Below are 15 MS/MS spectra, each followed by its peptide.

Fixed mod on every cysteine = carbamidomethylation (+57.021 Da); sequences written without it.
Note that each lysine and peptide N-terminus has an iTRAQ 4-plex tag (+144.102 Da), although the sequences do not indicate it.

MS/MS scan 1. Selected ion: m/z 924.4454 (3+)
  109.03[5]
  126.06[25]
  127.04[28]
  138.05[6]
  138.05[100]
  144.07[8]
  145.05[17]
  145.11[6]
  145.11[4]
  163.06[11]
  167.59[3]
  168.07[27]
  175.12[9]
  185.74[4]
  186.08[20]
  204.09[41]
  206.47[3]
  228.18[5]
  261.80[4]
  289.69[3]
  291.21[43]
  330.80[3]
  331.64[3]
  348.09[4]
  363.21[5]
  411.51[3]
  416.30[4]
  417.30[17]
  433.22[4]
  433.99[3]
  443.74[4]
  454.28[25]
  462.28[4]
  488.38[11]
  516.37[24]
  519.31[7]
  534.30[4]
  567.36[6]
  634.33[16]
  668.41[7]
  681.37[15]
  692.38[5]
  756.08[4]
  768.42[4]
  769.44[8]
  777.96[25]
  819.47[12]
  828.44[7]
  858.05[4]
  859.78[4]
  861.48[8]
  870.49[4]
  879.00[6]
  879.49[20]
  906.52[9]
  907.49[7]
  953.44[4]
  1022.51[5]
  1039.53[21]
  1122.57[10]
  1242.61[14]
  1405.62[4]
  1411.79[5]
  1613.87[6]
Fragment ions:
291.21 → y1
454.28 → y2
567.36 → y3
668.41 → y4
828.44 → y5
1039.53 → y7
417.30 → b1
516.37 → b2
1022.51 → y7-NH3
870.49 → b5-NH3
488.38 → a2
138.05 → HexNAc fragment oxonium
144.07 → HexNAc fragment oxonium
168.07 → HexNAc-2H2O oxonium
186.08 → HexNAc-H2O oxonium
204.09 → HexNAc oxonium
777.96 → Y0^2
879.49 → Y1^2
145.11 → whole tag
Rank 1: KVPN(+1216.42)CTLYK [0.90]

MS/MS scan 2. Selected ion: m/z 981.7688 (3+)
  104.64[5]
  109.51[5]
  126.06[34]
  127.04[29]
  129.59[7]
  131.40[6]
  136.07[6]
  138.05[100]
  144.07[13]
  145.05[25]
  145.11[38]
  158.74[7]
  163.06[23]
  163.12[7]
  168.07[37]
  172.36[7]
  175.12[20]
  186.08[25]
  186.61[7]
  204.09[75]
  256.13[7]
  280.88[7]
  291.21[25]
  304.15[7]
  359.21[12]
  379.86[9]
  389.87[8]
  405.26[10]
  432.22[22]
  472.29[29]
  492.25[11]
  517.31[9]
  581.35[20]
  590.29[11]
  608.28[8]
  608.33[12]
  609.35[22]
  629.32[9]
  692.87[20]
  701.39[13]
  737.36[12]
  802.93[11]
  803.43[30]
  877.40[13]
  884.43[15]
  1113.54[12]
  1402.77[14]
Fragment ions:
291.21 → y1
405.26 → y2
432.22 → b3
590.29 → b5
737.36 → b6
884.43 → b7
138.05 → HexNAc fragment oxonium
144.07 → HexNAc fragment oxonium
168.07 → HexNAc-2H2O oxonium
186.08 → HexNAc-H2O oxonium
204.09 → HexNAc oxonium
701.39 → Y0^2
802.93 → Y1^2
145.11 → whole tag
803.43 → Y1^2 isotope
Rank 1: SAEGTFFIN(+1540.53)K via the M+1 peak [0.90]

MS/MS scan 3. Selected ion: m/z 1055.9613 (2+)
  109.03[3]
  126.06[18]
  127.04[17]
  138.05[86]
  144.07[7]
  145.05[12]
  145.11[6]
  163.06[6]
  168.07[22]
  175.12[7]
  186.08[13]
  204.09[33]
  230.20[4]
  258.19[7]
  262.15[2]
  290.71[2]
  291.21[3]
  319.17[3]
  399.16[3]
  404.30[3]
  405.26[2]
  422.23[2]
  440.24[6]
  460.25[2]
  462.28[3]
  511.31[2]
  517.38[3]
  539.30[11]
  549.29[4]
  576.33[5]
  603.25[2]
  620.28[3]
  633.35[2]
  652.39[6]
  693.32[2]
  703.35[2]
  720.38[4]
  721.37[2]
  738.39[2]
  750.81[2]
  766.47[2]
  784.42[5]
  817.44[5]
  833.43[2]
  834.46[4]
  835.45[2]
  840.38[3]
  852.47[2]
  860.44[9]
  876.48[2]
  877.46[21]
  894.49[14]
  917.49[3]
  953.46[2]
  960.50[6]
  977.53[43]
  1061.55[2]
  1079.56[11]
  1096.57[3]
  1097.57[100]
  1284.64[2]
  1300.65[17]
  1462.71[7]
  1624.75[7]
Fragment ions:
175.12 → y1
262.15 → y2
319.17 → y3
258.19 → b1
405.26 → b2
462.28 → b3
576.33 → b4
633.35 → b5
720.38 → b6
620.28 → y6-NH3
703.35 → b6-NH3
230.20 → a1
138.05 → HexNAc fragment oxonium
144.07 → HexNAc fragment oxonium
168.07 → HexNAc-2H2O oxonium
186.08 → HexNAc-H2O oxonium
204.09 → HexNAc oxonium
549.29 → Y1^2
894.49 → Y0
1097.57 → Y1
1300.65 → Y2
1462.71 → Y3
1624.75 → Y4
145.11 → whole tag
Rank 1: IFGN(+1216.42)GSR [0.90]

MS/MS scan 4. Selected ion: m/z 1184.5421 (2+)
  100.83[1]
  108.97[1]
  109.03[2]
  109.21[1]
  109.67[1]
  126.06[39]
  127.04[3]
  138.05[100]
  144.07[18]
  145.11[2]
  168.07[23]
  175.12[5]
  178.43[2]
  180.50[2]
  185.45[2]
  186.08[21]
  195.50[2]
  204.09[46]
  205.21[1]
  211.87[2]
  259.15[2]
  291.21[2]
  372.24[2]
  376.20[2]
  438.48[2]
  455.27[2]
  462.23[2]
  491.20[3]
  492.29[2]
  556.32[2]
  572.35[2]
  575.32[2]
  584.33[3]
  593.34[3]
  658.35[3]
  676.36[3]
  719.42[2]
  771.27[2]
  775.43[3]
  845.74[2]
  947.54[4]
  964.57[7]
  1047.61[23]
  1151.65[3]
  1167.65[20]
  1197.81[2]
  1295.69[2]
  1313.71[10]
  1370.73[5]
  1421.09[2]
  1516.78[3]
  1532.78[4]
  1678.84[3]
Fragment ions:
175.12 → y1
492.29 → y4
593.34 → y5
259.15 → b1
372.24 → b2
572.35 → b4
719.42 → b5
376.20 → y3-NH3
455.27 → b3-H2O
138.05 → HexNAc fragment oxonium
144.07 → HexNAc fragment oxonium
168.07 → HexNAc-2H2O oxonium
186.08 → HexNAc-H2O oxonium
204.09 → HexNAc oxonium
584.33 → Y1^2
964.57 → Y0
1167.65 → Y1
1313.71 → Y1+Fuc
1370.73 → Y2
1516.78 → Y2+Fuc
1532.78 → Y3
145.11 → whole tag
Rank 1: N(+1403.51)ITVFAR [0.90]

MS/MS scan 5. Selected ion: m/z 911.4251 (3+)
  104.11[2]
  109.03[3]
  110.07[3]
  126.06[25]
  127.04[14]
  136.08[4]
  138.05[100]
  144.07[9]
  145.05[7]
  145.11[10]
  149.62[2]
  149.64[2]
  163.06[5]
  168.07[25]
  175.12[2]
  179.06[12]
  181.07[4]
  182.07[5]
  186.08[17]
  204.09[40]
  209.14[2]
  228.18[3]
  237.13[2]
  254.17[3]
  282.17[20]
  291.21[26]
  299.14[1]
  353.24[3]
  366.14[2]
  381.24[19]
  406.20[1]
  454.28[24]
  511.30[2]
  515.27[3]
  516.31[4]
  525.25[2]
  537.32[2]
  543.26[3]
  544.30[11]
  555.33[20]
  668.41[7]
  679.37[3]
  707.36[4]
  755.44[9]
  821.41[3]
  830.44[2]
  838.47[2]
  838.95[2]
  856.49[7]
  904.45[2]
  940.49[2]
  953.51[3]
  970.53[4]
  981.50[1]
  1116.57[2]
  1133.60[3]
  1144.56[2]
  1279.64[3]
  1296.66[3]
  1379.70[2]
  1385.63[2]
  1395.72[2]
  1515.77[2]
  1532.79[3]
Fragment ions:
291.21 → y1
454.28 → y2
555.33 → y3
668.41 → y4
755.44 → y5
856.49 → y6
970.53 → y7
1133.60 → y8
1296.66 → y9
1395.72 → y10
282.17 → b1
381.24 → b2
544.30 → b3
707.36 → b4
821.41 → b5
537.32 → y3-H2O
838.47 → y6-H2O
953.51 → y7-NH3
1116.57 → y8-NH3
1279.64 → y9-NH3
904.45 → b6-H2O
254.17 → a1
353.24 → a2
516.31 → a3
679.37 → a4
138.05 → HexNAc fragment oxonium
144.07 → HexNAc fragment oxonium
168.07 → HexNAc-2H2O oxonium
186.08 → HexNAc-H2O oxonium
204.09 → HexNAc oxonium
366.14 → HexHexNAc oxonium
838.95 → Y0^2
940.49 → Y1^2
110.07 → immonium H
136.08 → immonium Y
145.11 → whole tag
Rank 1: HVYYN(+1054.37)TSLTYK via the M+1 peak [0.90]

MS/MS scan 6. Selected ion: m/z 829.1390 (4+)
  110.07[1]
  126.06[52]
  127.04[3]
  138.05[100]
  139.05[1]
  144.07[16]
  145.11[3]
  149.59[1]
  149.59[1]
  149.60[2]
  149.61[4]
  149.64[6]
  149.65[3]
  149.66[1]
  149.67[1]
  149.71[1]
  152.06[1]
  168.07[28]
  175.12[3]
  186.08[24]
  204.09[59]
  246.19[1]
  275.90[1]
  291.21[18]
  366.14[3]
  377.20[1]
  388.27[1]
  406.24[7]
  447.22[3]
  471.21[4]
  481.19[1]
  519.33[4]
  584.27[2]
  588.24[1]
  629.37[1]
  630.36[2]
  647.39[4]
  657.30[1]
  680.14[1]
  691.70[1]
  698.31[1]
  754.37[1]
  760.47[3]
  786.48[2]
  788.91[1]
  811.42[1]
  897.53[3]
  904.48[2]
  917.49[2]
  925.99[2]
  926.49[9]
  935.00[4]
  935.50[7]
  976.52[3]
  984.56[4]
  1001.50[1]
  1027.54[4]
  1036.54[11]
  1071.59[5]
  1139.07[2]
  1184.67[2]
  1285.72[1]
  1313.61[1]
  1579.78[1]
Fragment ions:
291.21 → y1
406.24 → y2
519.33 → y3
647.39 → y4
760.47 → y5
897.53 → y6
984.56 → y7
1071.59 → y8
1184.67 → y9
1285.72 → y10
447.22 → b3
584.27 → b4
629.37 → y4-H2O
630.36 → y4-NH3
788.91 → y13-NH3^2
138.05 → HexNAc fragment oxonium
144.07 → HexNAc fragment oxonium
168.07 → HexNAc-2H2O oxonium
186.08 → HexNAc-H2O oxonium
204.09 → HexNAc oxonium
366.14 → HexHexNAc oxonium
935.00 → Y0^2
1036.54 → Y1^2
110.07 → immonium H
145.11 → whole tag
935.50 → Y0^2 isotope
Rank 1: MGNHTLSSHLQIDK plus an N-glycan near 1445 Da; its composition is open [0.90]

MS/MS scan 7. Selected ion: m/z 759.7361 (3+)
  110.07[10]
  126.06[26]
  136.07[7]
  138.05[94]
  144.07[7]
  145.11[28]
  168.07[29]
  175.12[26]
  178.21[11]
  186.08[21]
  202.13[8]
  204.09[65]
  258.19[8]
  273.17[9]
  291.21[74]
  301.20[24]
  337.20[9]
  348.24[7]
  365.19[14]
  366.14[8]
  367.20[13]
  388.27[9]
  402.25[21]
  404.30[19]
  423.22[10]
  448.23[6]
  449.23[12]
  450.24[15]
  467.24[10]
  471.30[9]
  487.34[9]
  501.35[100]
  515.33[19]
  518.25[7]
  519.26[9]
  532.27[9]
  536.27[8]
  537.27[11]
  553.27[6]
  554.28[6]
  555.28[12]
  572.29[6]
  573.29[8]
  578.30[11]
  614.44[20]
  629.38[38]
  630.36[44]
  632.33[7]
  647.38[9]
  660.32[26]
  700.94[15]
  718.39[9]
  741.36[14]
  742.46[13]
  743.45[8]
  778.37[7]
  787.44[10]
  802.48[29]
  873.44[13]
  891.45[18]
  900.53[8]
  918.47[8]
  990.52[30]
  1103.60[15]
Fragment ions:
291.21 → y1
404.30 → y2
501.35 → y3
614.44 → y4
273.17 → b1
787.44 → b6
900.53 → b7
138.05 → HexNAc fragment oxonium
144.07 → HexNAc fragment oxonium
168.07 → HexNAc-2H2O oxonium
186.08 → HexNAc-H2O oxonium
204.09 → HexNAc oxonium
366.14 → HexHexNAc oxonium
700.94 → Y0^2
802.48 → Y1^2
145.11 → whole tag
Rank 1: QNTSLVIPIK, glycosylated (about 876 Da of glycan, composition uncertain) [0.90]

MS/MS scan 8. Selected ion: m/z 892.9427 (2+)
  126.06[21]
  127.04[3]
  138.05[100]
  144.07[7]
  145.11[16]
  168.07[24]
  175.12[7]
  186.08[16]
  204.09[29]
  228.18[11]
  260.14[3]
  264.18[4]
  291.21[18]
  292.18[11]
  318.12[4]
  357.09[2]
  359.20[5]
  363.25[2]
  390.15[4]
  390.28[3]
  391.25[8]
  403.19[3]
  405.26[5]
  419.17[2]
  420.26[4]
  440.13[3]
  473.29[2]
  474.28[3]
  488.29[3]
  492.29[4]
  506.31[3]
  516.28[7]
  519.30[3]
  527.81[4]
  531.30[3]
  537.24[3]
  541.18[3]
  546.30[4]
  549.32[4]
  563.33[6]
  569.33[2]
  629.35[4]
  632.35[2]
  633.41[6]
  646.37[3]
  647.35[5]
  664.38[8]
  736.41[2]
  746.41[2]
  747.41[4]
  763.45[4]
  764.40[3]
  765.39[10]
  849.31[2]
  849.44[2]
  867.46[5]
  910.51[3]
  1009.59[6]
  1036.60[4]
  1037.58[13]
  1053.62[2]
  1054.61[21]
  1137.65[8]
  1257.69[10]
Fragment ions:
291.21 → y1
405.26 → y2
506.31 → y3
563.33 → y4
664.38 → y5
763.45 → y6
292.18 → b1
391.25 → b2
492.29 → b3
549.32 → b4
764.40 → b6
488.29 → y3-H2O
546.30 → y4-NH3
646.37 → y5-H2O
647.35 → y5-NH3
746.41 → y6-NH3
474.28 → b3-H2O
531.30 → b4-H2O
632.35 → b5-H2O
264.18 → a1
363.25 → a2
736.41 → a6
138.05 → HexNAc fragment oxonium
144.07 → HexNAc fragment oxonium
168.07 → HexNAc-2H2O oxonium
186.08 → HexNAc-H2O oxonium
204.09 → HexNAc oxonium
527.81 → Y0^2
629.35 → Y1^2
1054.61 → Y0
1257.69 → Y1
145.11 → whole tag
Rank 1: FVTGTN(+730.26)K [0.90]

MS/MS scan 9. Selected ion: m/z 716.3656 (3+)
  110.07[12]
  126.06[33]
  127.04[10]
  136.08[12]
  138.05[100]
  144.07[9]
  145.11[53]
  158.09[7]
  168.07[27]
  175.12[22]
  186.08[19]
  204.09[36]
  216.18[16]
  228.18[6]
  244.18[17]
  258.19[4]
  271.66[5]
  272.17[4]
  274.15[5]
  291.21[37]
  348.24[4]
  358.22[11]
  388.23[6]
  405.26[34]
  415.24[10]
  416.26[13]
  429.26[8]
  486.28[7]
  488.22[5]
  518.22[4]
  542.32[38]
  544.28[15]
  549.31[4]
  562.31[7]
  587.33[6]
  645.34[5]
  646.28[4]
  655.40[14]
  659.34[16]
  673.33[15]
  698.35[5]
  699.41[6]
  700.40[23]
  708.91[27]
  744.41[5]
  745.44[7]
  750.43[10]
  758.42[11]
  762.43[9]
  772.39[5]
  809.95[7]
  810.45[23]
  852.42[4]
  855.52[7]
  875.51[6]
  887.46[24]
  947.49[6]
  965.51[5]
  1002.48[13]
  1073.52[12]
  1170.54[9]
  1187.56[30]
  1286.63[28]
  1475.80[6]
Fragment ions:
291.21 → y1
405.26 → y2
542.32 → y3
271.66 → y3^2
655.40 → y4
855.52 → y6
587.33 → y9^2
244.18 → b1
415.24 → b3
562.31 → b4
762.43 → b6
875.51 → b7
388.23 → y2-NH3
744.41 → b6-H2O
216.18 → a1
138.05 → HexNAc fragment oxonium
144.07 → HexNAc fragment oxonium
168.07 → HexNAc-2H2O oxonium
186.08 → HexNAc-H2O oxonium
204.09 → HexNAc oxonium
708.91 → Y0^2
810.45 → Y1^2
110.07 → immonium H
145.11 → whole tag
Rank 1: VGN(+730.26)FSLIHNK [0.90]

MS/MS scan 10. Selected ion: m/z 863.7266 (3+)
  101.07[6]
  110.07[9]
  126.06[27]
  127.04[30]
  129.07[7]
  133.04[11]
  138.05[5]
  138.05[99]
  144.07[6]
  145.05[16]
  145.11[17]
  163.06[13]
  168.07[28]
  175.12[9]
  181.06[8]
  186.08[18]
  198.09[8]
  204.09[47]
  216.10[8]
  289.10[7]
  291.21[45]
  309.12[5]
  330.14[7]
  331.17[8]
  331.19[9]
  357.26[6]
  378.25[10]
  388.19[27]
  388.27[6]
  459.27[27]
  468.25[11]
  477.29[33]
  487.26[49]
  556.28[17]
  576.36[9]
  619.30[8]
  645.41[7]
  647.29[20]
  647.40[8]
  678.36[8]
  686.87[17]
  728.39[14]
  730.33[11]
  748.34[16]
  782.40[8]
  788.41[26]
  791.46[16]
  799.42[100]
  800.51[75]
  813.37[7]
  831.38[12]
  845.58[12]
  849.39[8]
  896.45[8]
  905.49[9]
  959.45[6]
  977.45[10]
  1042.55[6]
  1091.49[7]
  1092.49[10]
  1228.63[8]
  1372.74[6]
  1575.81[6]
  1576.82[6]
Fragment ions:
291.21 → y1
477.29 → y2
576.36 → y3
647.40 → y4
791.46 → y6
905.49 → y7
1042.55 → y8
331.19 → b1
468.25 → b2
896.45 → b7
138.05 → HexNAc fragment oxonium
144.07 → HexNAc fragment oxonium
168.07 → HexNAc-2H2O oxonium
186.08 → HexNAc-H2O oxonium
204.09 → HexNAc oxonium
686.87 → Y0^2
788.41 → Y1^2
1372.74 → Y0
1575.81 → Y1
198.09 → int. GSA-H2O
216.10 → int. GSA
330.14 → int. NGSA
110.07 → immonium H
145.11 → whole tag
1576.82 → Y1 isotope
Rank 1: WHN(+1216.42)GSAVWK [0.90]

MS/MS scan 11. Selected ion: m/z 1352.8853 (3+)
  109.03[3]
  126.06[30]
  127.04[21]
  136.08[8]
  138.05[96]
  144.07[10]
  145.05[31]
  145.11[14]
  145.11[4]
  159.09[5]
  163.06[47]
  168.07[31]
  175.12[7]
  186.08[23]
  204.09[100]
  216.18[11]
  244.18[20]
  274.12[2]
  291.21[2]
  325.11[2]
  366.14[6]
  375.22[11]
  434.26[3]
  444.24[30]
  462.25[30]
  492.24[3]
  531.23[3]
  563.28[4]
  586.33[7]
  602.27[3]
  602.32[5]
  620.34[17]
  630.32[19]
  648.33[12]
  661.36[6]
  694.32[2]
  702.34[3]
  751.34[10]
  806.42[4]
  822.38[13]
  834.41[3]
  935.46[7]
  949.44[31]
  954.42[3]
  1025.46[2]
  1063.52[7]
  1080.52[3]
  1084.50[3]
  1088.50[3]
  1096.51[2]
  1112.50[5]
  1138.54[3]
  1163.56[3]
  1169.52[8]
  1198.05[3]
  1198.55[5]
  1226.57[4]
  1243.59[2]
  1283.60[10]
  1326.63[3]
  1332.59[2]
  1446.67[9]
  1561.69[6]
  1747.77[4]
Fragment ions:
175.12 → y1
1080.52 → y10
1243.59 → y11
244.18 → b1
375.22 → b2
462.25 → b3
648.33 → b4
834.41 → b5
949.44 → b6
1112.50 → b7
1169.52 → b8
1332.59 → b9
531.23 → y5-NH3
602.27 → y6-NH3
1226.57 → y11-NH3
444.24 → b3-H2O
630.32 → b4-H2O
216.18 → a1
434.26 → a3
620.34 → a4
806.42 → a5
1084.50 → a7
138.05 → HexNAc fragment oxonium
144.07 → HexNAc fragment oxonium
168.07 → HexNAc-2H2O oxonium
186.08 → HexNAc-H2O oxonium
204.09 → HexNAc oxonium
366.14 → HexHexNAc oxonium
1096.51 → Y0^2
1198.05 → Y1^2
274.12 → int. SW
136.08 → immonium Y
159.09 → immonium W
145.11 → whole tag
1198.55 → Y1^2 isotope
Rank 1: VMSWWDYGYQIAGMAN(+1864.63)R [0.90]

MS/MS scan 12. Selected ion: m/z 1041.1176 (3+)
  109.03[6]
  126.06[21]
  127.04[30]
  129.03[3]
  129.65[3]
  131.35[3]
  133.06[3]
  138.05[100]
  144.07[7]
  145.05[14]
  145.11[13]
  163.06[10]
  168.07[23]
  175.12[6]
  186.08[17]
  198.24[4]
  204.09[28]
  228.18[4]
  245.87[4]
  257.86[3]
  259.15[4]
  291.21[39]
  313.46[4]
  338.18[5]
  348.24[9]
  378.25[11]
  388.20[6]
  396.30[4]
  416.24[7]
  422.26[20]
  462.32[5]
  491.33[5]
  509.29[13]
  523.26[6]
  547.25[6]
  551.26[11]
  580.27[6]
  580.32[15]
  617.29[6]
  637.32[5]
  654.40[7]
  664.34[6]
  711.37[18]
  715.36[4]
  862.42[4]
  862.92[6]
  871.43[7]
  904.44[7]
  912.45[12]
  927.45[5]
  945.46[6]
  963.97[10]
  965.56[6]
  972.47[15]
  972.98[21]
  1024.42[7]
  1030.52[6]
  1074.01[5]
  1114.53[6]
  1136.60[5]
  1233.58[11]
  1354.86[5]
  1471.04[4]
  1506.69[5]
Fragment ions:
291.21 → y1
422.26 → y2
509.29 → y3
580.32 → y4
711.37 → y5
927.45 → y7
416.24 → b2
715.36 → b5
138.05 → HexNAc fragment oxonium
144.07 → HexNAc fragment oxonium
168.07 → HexNAc-2H2O oxonium
186.08 → HexNAc-H2O oxonium
204.09 → HexNAc oxonium
972.47 → Y1^2
1074.01 → Y2^2
145.11 → whole tag
972.98 → Y1^2 isotope
Rank 1: RDQGN(+1378.48)VTDMASMK via the M+2 peak [0.90]

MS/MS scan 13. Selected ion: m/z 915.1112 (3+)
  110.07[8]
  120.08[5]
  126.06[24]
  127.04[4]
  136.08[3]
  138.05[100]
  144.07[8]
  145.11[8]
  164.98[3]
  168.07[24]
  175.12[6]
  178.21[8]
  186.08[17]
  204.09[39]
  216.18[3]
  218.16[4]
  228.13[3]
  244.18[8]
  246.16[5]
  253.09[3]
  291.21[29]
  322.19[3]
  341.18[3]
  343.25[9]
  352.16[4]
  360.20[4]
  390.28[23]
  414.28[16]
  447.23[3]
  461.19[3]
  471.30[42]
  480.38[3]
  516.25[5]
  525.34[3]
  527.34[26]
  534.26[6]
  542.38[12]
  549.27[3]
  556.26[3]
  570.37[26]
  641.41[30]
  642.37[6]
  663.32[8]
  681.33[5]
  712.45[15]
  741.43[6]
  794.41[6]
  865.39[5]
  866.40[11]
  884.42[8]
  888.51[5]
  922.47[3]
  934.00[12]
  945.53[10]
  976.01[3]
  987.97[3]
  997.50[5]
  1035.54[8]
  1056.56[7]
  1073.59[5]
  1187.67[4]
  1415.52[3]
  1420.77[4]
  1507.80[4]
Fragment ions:
291.21 → y1
390.28 → y2
527.34 → y3
642.37 → y4
741.43 → y5
888.51 → y6
945.53 → y7
1073.59 → y8
1420.77 → y11
1507.80 → y12
246.16 → b1
360.20 → b2
447.23 → b3
534.26 → b4
681.33 → b5
794.41 → b6
922.47 → b7
1056.56 → y8-NH3
516.25 → b4-H2O
663.32 → b5-H2O
218.16 → a1
138.05 → HexNAc fragment oxonium
144.07 → HexNAc fragment oxonium
168.07 → HexNAc-2H2O oxonium
186.08 → HexNAc-H2O oxonium
204.09 → HexNAc oxonium
934.00 → Y0^2
1035.54 → Y1^2
253.09 → int. DH
352.16 → int. VDH
110.07 → immonium H
120.08 → immonium F
145.11 → whole tag
Rank 1: TNSSFIQGFVDHVK carrying about 876 Da of N-glycan of unsettled composition [0.90]

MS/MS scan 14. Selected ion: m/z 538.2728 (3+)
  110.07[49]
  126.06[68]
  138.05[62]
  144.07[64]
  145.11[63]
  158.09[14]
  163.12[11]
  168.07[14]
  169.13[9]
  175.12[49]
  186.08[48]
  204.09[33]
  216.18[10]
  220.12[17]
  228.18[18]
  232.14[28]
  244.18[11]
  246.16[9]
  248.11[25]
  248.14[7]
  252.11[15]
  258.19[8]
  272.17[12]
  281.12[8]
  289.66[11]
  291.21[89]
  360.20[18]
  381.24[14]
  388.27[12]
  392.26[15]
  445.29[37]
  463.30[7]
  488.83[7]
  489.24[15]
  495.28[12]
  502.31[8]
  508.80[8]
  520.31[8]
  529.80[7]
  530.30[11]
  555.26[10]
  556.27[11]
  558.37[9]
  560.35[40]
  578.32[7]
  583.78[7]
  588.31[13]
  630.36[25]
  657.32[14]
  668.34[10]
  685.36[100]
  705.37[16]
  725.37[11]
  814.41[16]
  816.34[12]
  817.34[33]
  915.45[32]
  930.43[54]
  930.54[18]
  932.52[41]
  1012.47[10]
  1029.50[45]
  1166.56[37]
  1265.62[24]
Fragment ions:
175.12 → y1
246.16 → y2
360.20 → y3
489.24 → y4
588.31 → y5
685.36 → y6
814.41 → y7
915.45 → y8
1029.50 → y9
1166.56 → y10
583.78 → y10^2
244.18 → b1
381.24 → b2
495.28 → b3
248.14 → b3^2
725.37 → b5
158.09 → y1-NH3
668.34 → y6-NH3
1012.47 → y9-NH3
578.32 → b4-H2O
289.66 → b4-H2O^2
216.18 → a1
138.05 → HexNAc fragment oxonium
144.07 → HexNAc fragment oxonium
168.07 → HexNAc-2H2O oxonium
186.08 → HexNAc-H2O oxonium
204.09 → HexNAc oxonium
705.37 → Y0^2
252.11 → int. HN
110.07 → immonium H
145.11 → whole tag
Rank 1: VHNT(+203.08)EPVENAR [0.90]

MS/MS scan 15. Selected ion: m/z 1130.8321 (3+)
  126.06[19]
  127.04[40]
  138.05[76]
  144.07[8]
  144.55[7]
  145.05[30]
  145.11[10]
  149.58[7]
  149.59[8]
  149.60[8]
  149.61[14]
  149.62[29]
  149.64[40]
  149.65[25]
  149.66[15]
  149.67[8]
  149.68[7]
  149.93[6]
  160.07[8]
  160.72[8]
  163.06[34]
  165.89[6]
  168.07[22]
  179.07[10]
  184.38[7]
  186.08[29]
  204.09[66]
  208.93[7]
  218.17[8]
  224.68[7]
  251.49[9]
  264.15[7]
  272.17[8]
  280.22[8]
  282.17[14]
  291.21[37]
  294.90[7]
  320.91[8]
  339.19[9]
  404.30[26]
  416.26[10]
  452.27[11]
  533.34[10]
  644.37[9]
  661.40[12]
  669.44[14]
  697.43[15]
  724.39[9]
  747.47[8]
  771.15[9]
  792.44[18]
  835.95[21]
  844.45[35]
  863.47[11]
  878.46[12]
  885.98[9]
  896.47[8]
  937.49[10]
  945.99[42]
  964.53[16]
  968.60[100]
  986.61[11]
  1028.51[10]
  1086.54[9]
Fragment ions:
291.21 → y1
404.30 → y2
533.34 → y3
661.40 → y4
792.44 → y5
863.47 → y6
282.17 → b1
724.39 → b5
896.47 → b7
644.37 → y4-NH3
878.46 → b7-H2O
138.05 → HexNAc fragment oxonium
144.07 → HexNAc fragment oxonium
168.07 → HexNAc-2H2O oxonium
186.08 → HexNAc-H2O oxonium
204.09 → HexNAc oxonium
844.45 → Y0^2
945.99 → Y1^2
145.11 → whole tag
Rank 1: HSQN(+1702.58)LTAMQELK [0.90]

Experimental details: The specimen is from Mus musculus. The sample: material: sperm; itraq mix: Cmtm4 knockout and wild type. enzyme=trypsin. Analysis was carried out on Q Exactive.